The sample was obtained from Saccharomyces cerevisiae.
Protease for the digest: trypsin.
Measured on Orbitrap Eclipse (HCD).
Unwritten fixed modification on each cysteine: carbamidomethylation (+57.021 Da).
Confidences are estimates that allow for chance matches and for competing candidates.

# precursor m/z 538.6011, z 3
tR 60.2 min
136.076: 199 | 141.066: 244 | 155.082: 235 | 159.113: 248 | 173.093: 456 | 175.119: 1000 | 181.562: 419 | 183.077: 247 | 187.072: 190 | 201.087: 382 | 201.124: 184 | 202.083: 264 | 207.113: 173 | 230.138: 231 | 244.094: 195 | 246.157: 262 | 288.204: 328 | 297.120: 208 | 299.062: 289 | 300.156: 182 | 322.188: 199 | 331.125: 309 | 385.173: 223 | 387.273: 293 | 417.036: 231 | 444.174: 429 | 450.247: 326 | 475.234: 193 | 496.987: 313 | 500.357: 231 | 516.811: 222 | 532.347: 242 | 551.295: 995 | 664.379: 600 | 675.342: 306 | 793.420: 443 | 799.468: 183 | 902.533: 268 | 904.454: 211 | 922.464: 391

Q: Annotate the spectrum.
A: 175.119 -> y(1), 322.188 -> y(2), 450.247 -> y(3), 551.295 -> y(4), 664.379 -> y(5), 793.420 -> y(6), 922.464 -> y(7), 187.072 -> b(2), 904.454 -> y(7)-H2O

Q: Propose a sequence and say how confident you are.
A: ADSFTK[+42.0106]EELTQFR
Probability correct: 99%